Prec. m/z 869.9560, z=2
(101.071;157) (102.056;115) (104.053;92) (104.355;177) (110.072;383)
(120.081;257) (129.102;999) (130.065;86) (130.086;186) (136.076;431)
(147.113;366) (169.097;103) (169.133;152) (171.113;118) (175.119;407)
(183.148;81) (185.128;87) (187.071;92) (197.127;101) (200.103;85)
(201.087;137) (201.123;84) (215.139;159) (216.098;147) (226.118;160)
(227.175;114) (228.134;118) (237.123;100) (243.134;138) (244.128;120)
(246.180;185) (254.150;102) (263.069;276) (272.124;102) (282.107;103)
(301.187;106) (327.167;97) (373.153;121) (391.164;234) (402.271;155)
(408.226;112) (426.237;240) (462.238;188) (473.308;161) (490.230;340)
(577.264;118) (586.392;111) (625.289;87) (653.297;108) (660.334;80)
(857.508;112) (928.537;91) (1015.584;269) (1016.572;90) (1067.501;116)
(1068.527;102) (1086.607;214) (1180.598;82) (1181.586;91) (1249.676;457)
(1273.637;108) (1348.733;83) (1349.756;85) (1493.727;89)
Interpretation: M[Oxidation]DKVYASAAEALAGVVK
Estimated probability: 0.99
Calculated monoisotopic mass: 1737.8971 Da
Precursor mass error: +0.2 ppm
Matched intensity: 59%
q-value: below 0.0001
Species: Bordetella bronchiseptica
Measured neutral mass: 1737.897 Da
Residues the ladder does not order: M1-D2, A9-A11, G14-V15
Annotation: 102.056 (immonium E), 104.053 (immonium M), 129.102 (y1-18), 130.086 (y1-17), 136.076 (immonium Y), 147.113 (y1), 228.134 (int. AGV), 246.180 (y2), 263.069 (b2), 272.124 (int. AAE), 327.167 (b3-64), 373.153 (b3-18), 391.164 (b3), 402.271 (y4), 426.237 (b4-64), 462.238 (a4), 473.308 (y5), 490.230 (b4), 577.264 (b11^2+), 586.392 (y6), 625.289 (b12-17^2+), 653.297 (b5), 660.334 (b6-64), 857.508 (y9), 928.537 (y10), 1015.584 (y11), 1086.607 (y12), 1249.676 (y13), 1273.637 (b13-64), 1348.733 (y14), 1493.727 (b15)

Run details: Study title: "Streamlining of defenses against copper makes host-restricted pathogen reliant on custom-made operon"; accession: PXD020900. The sample originates from Bordetella bronchiseptica. The sample: material: cells; medium: Stainer-Scholte medium. Digestion of the proteins employed trypsin. Instrument for these spectra: Q Exactive.